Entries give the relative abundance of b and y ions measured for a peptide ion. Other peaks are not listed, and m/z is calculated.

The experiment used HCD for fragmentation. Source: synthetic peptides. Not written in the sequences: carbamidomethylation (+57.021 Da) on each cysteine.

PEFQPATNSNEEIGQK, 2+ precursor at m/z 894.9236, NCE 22
147.113[4] [y1]
227.103[25] [b2]
275.171[2] [y2]
332.193[22] [y3]
374.171[24] [b3]
445.277[9] [y4]
502.230[100] [b4]
574.320[5] [y5]
599.282[4] [b5]
644.312[17] [y12++]
670.320[6] [b6]
703.362[2] [y6]
708.342[6] [y13++]
771.367[6] [b7]
781.876[12] [y14++]
846.397[1] [y15++]
885.410[4] [b8]
904.437[12] [y8]
1018.480[9] [y9]
1086.485[1] [b10]
1119.528[9] [y10]
1190.565[5] [y11]
1215.528[2] [b11]
1287.618[100] [y12]
1344.570[3] [b12]
1415.676[5] [y13]
1457.654[4] [b13]
1562.745[4] [y14]

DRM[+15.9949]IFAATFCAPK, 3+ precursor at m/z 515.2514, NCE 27
147.113[13] [y1]
210.089[5] [b3++]
244.166[34] [y2]
311.655[9] [y5++]
315.203[8] [y3]
340.165[17] [b5++]
362.178[16] [y6++]
375.684[14] [b6++]
397.697[9] [y7++]
411.202[5] [b7++]
419.171[16] [b3]
461.726[6] [b8++]
475.233[31] [y4]
532.255[100] [b4]
535.260[5] [b9++]
622.302[55] [y5]
679.323[57] [b5]
723.349[79] [y6]
750.360[55] [b6]
794.387[52] [y7]
821.397[24] [b7]
865.424[45] [y8]
922.445[5] [b8]

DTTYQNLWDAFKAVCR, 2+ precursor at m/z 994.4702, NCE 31
175.119[25] [y1]
318.130[14] [b3]
335.150[32] [y2]
434.218[10] [y3]
505.255[41] [y4]
633.350[43] [y5]
723.294[12] [b6]
754.377[10] [y12++]
780.419[13] [y6]
836.378[32] [b7]
851.456[73] [y7]
966.483[86] [y8]
1152.562[100] [y9]
1265.646[37] [y10]
1379.689[36] [y11]

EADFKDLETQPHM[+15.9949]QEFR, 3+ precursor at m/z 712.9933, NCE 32
175.119[26] [y1]
201.087[18] [b2]
226.119[4] [y3++]
316.114[42] [b3]
322.187[69] [y2]
432.195[27] [y6++]
451.230[5] [y3]
480.721[93] [y7++]
579.289[29] [y4]
595.275[14] [y9++]
706.328[21] [b12++]
716.338[23] [y11++]
726.324[33] [y5]
773.851[37] [y12++]
819.388[5] [b7]
837.899[21] [y13++]
863.383[23] [y6]
911.433[7] [y14++]
948.431[12] [b8]
960.436[100] [y7]
968.947[7] [y15++]
1049.479[6] [b9]
1177.537[22] [b10]
1189.542[6] [y9]

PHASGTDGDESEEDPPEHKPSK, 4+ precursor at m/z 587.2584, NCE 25
147.113[2] [y1]
235.119[9] [b2]
306.156[2] [b3]
331.198[5] [y3]
333.646[13] [b7++]
362.156[7] [b8++]
393.188[3] [b4]
411.727[3] [y7++]
419.670[26] [b9++]
450.210[6] [b5]
460.253[100] [y8++]
460.553[11] [y12+++]
484.191[20] [b10++]
503.567[2] [y13+++]
517.767[8] [y9++]
527.707[10] [b11++]
551.257[8] [b6]
560.916[5] [y15+++]
582.288[27] [y10++]
592.229[7] [b12++]
599.259[4] [y16+++]
646.810[28] [y11++]
656.750[3] [b13++]
666.284[10] [b7]
690.326[75] [y12++]
714.263[5] [b14++]
723.306[10] [b8]
754.847[19] [y13++]
812.360[5] [y14++]
822.447[4] [y7]
838.333[20] [b9]
840.871[8] [y15++]
898.384[5] [y16++]
919.500[13] [y8]
967.375[9] [b10]
1054.407[2] [b11]

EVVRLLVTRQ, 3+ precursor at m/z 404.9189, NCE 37
147.076[10] [y1]
229.118[2] [b2]
252.150[1] [y4++]
303.178[7] [y2]
404.225[67] [y3]
443.285[16] [y7++]
484.288[7] [b4]
492.819[36] [y8++]
503.294[100] [y4]
533.840[1] [b9++]
542.353[6] [y9++]
597.372[2] [b5]
616.378[15] [y5]
710.456[1] [b6]
729.462[8] [y6]

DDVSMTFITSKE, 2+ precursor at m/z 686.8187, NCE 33
148.060[39] [y1]
231.061[100] [b2]
276.155[47] [y2]
330.130[34] [b3]
363.187[42] [y3]
417.162[29] [b4]
464.235[87] [y4]
577.319[40] [y5]
649.250[4] [b6]
724.388[25] [y6]
825.435[44] [y7]
956.476[31] [y8]
1043.508[76] [y9]
1142.576[6] [y10]

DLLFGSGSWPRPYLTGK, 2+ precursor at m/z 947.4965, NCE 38
147.113[12] [y1]
204.134[14] [y2]
229.118[100] [b2]
305.182[16] [y3]
342.202[26] [b3]
418.266[6] [y4]
546.292[2] [b5]
631.338[2] [y11++]
674.854[2] [y12++]
678.382[15] [y6]
703.365[7] [y13++]
776.899[7] [y14++]
834.483[2] [y7]
931.536[43] [y8]
1117.615[11] [y9]
1204.647[9] [y10]
1261.669[14] [y11]
1348.701[13] [y12]
1405.722[43] [y13]
1552.791[24] [y14]

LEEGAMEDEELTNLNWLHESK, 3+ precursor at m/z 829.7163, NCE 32
147.113[32] [y1]
234.145[21] [y2]
243.134[100] [b2]
363.187[15] [y3]
372.177[12] [b3]
500.246[47] [y4]
613.330[32] [y5]
799.410[21] [y6]
864.415[11] [y14++]
913.453[30] [y7]
928.937[20] [y15++]
1026.537[12] [y8]
1058.486[19] [y18++]
1123.008[10] [y19++]
1140.580[18] [y9]
1241.627[46] [y10]
1354.711[20] [y11]
1483.754[10] [y12]

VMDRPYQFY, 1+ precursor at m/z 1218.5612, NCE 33
182.081[8] [y1]
231.116[7] [b2]
502.244[68] [b4]
717.324[25] [y5]
762.360[14] [b6]
873.425[100] [y6]
890.419[13] [b7]
1037.487[17] [b8]

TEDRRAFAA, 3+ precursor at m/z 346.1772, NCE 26
161.092[8] [y2]
329.667[9] [b5++]
346.204[39] [y6++]
365.186[34] [b6++]
403.717[30] [y7++]
438.720[100] [b7++]
468.238[69] [y8++]
474.238[47] [b8++]

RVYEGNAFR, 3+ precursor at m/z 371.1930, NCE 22
175.119[28] [y1]
197.116[3] [y3++]
254.137[5] [y4++]
256.177[55] [b2]
274.645[6] [b4++]
322.187[55] [y2]
393.224[60] [y3]
395.696[4] [b7++]
419.240[100] [b3]
507.267[29] [y4]
548.283[51] [b4]
564.289[32] [y5]
605.304[39] [b5]
693.331[4] [y6]
719.347[23] [b6]